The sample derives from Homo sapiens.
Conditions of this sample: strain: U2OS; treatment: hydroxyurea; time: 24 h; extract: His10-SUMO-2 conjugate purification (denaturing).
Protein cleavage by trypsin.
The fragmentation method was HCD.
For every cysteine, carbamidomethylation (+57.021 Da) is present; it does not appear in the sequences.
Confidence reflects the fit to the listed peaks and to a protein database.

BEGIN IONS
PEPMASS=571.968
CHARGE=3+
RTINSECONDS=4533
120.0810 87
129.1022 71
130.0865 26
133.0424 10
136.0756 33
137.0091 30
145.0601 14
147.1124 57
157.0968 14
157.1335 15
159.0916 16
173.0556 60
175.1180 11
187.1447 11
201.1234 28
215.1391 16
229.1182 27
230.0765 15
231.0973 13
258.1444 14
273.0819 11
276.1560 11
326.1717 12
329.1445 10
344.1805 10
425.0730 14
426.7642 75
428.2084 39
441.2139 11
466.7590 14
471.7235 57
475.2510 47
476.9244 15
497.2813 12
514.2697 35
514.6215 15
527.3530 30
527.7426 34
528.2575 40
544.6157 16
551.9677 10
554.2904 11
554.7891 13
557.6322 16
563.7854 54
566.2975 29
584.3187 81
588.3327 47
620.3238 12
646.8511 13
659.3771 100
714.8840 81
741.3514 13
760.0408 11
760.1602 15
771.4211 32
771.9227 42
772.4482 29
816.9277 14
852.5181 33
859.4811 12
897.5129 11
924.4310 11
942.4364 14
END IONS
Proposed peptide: [+43.0058]-ELHRFESIAIAQEK (confident)
Mods: carbamylation on the N-terminus
Matched intensity: 61%
Bond coverage: 9 of 13
Protein: Transmembrane protein 65 (TMEM65, Q6PI78)
Residues: 90-103
Taxon: Homo sapiens
Observed mass: 1712.882 Da
Order taken from the database: H3-E6, A11-Q12
Assignments: 120.0810 = Imm-F, 129.1022 = y1-H2O, 130.0865 = y1-NH3, 145.0601 = a1, 147.1124 = y1, 173.0556 = b1, 201.1234 = int(SI), 258.1444 = a2, 276.1560 = y2, 329.1445 = int(AQE), 428.2084 = b6 2+, 471.7235 = b7 2+, 475.2510 = y4, 476.9244 = y12 3+, 514.6215 = y13 3+, 528.2575 = b8 2+, 554.7891 = b9-H2O 2+, 563.7854 = b9 2+, 566.2975 = prec-NH3 3+, 588.3327 = y5, 620.3238 = b10 2+, 646.8511 = b11-H2O 2+, 659.3771 = y6, 714.8840 = y12 2+, 771.4211 = y13 2+, 771.9227 = y13 2+ M+1, 772.4482 = y7, 859.4811 = y8, 924.4310 = b7-H2O, 942.4364 = b7